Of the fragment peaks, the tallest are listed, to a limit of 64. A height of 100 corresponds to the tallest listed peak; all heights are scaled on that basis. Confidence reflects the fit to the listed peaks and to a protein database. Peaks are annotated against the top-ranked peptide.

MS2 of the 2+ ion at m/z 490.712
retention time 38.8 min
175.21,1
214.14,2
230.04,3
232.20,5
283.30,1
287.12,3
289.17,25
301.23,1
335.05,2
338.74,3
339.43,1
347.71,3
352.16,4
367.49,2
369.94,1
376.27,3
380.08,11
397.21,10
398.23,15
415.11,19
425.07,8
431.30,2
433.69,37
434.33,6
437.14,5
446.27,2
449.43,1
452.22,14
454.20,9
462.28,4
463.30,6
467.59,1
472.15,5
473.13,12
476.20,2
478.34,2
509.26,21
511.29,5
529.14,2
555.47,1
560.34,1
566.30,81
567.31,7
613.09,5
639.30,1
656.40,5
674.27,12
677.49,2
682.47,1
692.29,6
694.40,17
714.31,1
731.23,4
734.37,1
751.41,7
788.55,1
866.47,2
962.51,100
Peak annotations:
ion	m/z
y2 +GR	232.20
y3 +G	289.17
y4 +Y	452.22
y5 +G	509.26
y6 +G	566.30
y7 +Q	694.40
y7(2+)	347.71
y8 +G	751.41
y8(2+)	376.27
y9(2+) +N[Deamidated]	433.69
y10(2+) +G	462.28
b3 +GGN[Deamidated]	230.04
b4 +G	287.12
b5 +Q	415.11
b6 +G	472.15
b8 +GY	692.29
b5-H2O	397.21
b5-NH3	398.23
b6-H2O	454.20
b7-H2O	511.29
b8-H2O	674.27
b9-H2O	731.23
y6+i	567.31
Top hit: GGN[Deamidated]GQGGYGGR (high)
Modifications: deamidation on N3
Molecular formula: C38H57N15O16
Theoretical neutral mass: 979.4108 Da
Protein match: Major ampullate spidroin 1B variant 1 (MaSp1B1, A0A8X6WIH2)
Species: Trichonephila clavipes
Precursor neutral mass: 979.409 Da
Order taken from the database: G10-R11

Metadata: The sample was taken from Trichonephila clavipes. Dragline silk proteins analysed by LC-MS/MS on an LTQ Orbitrap. Sample conditions: material: dragline silk. The digestion used trypsin. The instrument was LTQ Orbitrap. Low-resolution MS/MS; allow 0.5 m/z on fragment masses.